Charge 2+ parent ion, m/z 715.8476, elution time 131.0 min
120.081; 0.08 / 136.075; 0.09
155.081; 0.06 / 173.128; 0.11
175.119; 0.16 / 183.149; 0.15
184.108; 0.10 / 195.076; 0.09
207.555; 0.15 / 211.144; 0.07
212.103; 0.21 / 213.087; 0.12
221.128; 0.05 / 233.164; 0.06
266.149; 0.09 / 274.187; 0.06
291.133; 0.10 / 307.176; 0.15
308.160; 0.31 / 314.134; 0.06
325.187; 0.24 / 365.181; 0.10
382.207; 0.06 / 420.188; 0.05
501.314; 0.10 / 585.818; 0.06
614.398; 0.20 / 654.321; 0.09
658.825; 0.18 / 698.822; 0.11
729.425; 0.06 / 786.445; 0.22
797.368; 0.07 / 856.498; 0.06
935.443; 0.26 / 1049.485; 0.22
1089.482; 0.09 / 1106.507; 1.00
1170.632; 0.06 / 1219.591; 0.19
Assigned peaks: y1 +R (175.119); y2 +V (274.187); y4 +NL (501.314); y5 +I (614.398); y6 +D (729.425); y7 +G (786.445); y8 +C[+45.9877] (935.443); y9 +N (1049.485); y10 +G (1106.507); y11 +L (1219.591); y12++ +P (658.825); b2 +NP (212.103); b3 +L (325.187); b4 +G (382.207); y10-NH3 (1089.482); b2-NH3 (195.076); b3-H2O (307.176); b3-NH3 (308.160); b4-NH3 (365.181); a2 (184.108); int(PL-CO) (183.149); int(PL) (211.144)
ID: NPLGNC[+45.9877]GDINLVR (0.99)
Formula: C58H99N19O19S2
Monoisotopic mass: 1429.6806 Da
Precursor error: +0.0 ppm
Intensity explained: 74%
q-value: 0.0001
From protein: Probable helicase senataxin (Setx, A2AKX3)
Location: 2009-2021
Organism: Mus musculus
Residues whose order the peaks leave open: N10-L11

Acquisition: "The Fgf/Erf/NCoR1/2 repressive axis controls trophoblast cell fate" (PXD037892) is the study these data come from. Sample origin: Mus musculus. Protein digestion was performed with trypsin. Fragmentation type: HCD.